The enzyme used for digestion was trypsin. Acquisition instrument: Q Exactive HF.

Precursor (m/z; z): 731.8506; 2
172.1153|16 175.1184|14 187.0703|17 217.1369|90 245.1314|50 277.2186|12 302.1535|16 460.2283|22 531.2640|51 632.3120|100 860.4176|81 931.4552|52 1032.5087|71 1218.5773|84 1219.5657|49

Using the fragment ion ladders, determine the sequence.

The 2+ precursor ion, m/z 731.8506, has neutral mass 1461.687 Da.

y-ion ladder, read starting at the C-terminus, from H2O plus a proton (19.018):
y1 175.1184: +156.1006 = R
y? 460.2283: +285.1099 = a stretch that the mass alone does not identify
y? 531.2640: +71.0357 = A
y? 632.3120: +101.0480 = T
y? 860.4176: +228.1056 = a gap (could be D + L/I, or E + V, or M + P, or N + N, in either order)
y? 931.4552: +71.0376 = A
y? 1032.5087: +101.0535 = T
y? 1218.5773: +186.0686 = a gap (could be W, or A + D, or E + G, in either order)
MH+ minus the last y ion: 244.12 = a gap (could be F + P, or L/I + M, in either order)

b series | from N-terminus | start H+ (1.007):
b2 245.1314: +244.1241 = a gap (could be F + P, or L/I + M, in either order)
b3 302.1535: +57.0221 = G

Across the two ladders, b 302.1535 to the complement of y 1032.5087: 129.04 = E

Reading, N- to C-terminus: [244.1241 Da]GETA[228.1056 Da]TA[285.1099 Da]R (unresolved stretches are given as masses).

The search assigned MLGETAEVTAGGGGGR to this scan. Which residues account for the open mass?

The gap of 244.1241 is ML, calculated 244.125.
The gap of 228.1056 is EV, calculated 228.111.
The gap of 285.1099 is GGGGG, calculated 285.107.
Its calculated mass is 1461.688 Da, and the precursor gives 1461.687.

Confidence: near certain
Identified fragments: 632.31 (y8), 217.14 (a2), 1218.58 (y14), 860.42 (y10), 1032.51 (y12), 931.46 (y11), 531.26 (y7), 245.13 (b2), 460.23 (y6), 187.07 (int GE), 302.15 (b3), 175.12 (y1)